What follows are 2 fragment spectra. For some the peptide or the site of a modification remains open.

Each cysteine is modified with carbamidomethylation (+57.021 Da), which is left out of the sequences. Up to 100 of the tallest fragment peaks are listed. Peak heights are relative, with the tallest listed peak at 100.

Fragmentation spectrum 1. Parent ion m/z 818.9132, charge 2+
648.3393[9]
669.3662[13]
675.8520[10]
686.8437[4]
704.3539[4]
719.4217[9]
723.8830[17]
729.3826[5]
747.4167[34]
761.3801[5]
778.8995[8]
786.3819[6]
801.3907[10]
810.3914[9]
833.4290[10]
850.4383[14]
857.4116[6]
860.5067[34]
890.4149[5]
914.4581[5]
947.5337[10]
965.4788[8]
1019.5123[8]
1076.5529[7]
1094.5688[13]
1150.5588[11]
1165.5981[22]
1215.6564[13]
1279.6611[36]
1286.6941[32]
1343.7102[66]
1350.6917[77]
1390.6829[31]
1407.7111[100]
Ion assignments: y9+ 890.4149 | b7+ 648.3393 | b8+ +V 747.4167 | b9+ +L 860.5067 | b10+ +S 947.5337 | b11+ +M[+15.9949] 1094.5688 | b12+ +A 1165.5981 | b13+ +N 1279.6611 | b14+ +A 1350.6917 | b14++ 675.8520 | b15+ +G 1407.7111 | b15++ 704.3539 | b11-H2O+ 1076.5529 | b13-CH4SO+ 1215.6564 | b14-CH4SO+ 1286.6941 | b15-CH4SO+ 1343.7102 | b15-NH3+ 1390.6829 | a8+ 719.4217 | parent-NH3++ 810.3914
Proposed peptide: LSHVGPGVLSM[+15.9949]ANAGPN, near certain
Theoretical neutral mass: 1635.8039 Da
Source protein: Photosynthetic NDH subunit of lumenal location 5, chloroplastic (PNSL5, Q9ASS6)

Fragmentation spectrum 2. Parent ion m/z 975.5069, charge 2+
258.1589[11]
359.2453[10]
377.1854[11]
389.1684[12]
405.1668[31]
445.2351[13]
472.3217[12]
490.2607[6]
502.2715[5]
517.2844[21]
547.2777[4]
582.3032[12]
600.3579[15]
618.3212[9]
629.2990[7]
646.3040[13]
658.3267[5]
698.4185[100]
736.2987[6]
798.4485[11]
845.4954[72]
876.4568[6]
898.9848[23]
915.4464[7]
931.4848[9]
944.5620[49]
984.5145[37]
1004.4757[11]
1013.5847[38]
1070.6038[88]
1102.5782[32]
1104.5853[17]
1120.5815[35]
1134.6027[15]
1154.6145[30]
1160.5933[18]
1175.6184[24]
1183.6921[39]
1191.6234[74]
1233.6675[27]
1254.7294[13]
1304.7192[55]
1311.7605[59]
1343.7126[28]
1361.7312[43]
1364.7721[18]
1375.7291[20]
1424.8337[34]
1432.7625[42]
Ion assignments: y3+ +LAR 359.2453 | y4+ +L 472.3217 | y6+ +PE 698.4185 | y7+ +F 845.4954 | y8+ +V 944.5620 | y9+ +C 1104.5853 | y10+ +S 1191.6234 | y11+ +L 1304.7192 | y12+ +A 1375.7291 | y13+ +G 1432.7625 | b3+ +WAM[+15.9949] 405.1668 | b6+ +LGA 646.3040 | b6-CH4SO+ 582.3032
Proposed peptide: WAM[+15.9949]LGALSCVFPELLAR, likely; else W[+15.9949]AMLGALSCVFPELLAR, long shot
Same sequence; the site is what is uncertain.

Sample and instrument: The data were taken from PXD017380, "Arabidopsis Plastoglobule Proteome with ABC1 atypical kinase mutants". The sample was sourced from Arabidopsis thaliana. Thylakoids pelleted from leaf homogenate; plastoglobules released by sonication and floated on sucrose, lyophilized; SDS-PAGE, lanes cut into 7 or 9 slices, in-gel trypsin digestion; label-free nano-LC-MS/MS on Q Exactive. Experimental condition: strain: Col-0; time: 2.5 weeks growth; medium: soil, 16 hour photoperiod. Digestion: trypsin. Data acquired on Q Exactive.